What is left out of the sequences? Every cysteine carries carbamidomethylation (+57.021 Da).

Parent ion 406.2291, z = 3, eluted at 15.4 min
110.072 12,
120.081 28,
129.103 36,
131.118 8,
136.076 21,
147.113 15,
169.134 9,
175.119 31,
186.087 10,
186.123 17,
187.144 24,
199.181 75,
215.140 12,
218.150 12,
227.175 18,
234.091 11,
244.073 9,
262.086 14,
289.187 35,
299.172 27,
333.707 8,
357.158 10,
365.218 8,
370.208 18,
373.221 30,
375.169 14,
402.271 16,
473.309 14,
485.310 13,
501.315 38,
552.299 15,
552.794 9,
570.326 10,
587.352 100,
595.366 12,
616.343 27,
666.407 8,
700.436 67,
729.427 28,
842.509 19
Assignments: 175.119: y1 | 357.158: b3-18 | 365.218: y6^2+ | 373.221: y3 | 375.169: b3 | 501.315: y4 | 552.299: y9^2+ | 616.343: y5 | 729.427: y6 | 842.509: y7
Top candidate: ICTLLDKPTR
P(correct): 98%
Alternative assignments: none
Mods: only the fixed ones; Chemical formula: C52H93N15O16S; Precursor error: +0.8 ppm; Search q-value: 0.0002; Source protein: Hypoxanthine phosphoribosyltransferase (VC_0585, Q9KUD7); Organism: Vibrio cholerae; Observed mass: 1215.665 Da; Stretches of unproven order: C2-T3, P8-T9

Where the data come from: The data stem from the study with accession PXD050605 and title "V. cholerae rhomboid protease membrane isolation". Sample species: Vibrio cholerae O1 biovar El Tor str. N16961. Conditions of this sample: strain: N16961; material: membrane fraction; fraction: gel band 10. The peptides result from digestion with trypsin. Run on Orbitrap Fusion Lumos.